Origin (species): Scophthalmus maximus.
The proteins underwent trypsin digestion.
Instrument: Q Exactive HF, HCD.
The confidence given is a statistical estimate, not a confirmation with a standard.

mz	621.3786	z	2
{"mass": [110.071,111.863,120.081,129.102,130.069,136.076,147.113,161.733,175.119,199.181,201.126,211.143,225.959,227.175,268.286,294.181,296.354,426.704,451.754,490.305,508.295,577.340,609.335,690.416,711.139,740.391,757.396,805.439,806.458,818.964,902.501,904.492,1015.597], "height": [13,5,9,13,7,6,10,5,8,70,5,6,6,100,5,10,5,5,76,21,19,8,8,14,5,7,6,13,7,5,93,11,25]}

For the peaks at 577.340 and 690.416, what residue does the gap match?
gap=113.076; residue=leucine or isoleucine (L/I); residue mass=113.084

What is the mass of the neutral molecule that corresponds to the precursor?
1240.743 Da [(m/z − 1.00728) × 2].

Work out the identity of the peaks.
m/z 147.113: y1
m/z 294.181: y2
m/z 490.305: y4
m/z 577.340: y5
m/z 690.416: y6
m/z 805.439: y7
m/z 902.501: y8
m/z 451.754: y8++
m/z 1015.597: y9
m/z 508.295: y9++
m/z 227.175: b2
m/z 129.102: y1-H2O
m/z 199.181: a2
m/z 201.126: int(LS)
m/z 211.143: int(LP)
m/z 120.081: imm(F)

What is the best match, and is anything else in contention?
LILPDLSPVFK
Confidence: 99%

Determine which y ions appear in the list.
y1, y2, y4, y5, y6, y7, y8 and y9.

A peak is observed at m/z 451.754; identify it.
mz=451.754; ion=y8++; description=the last 8 residues (PDLSPVFK), charge 2+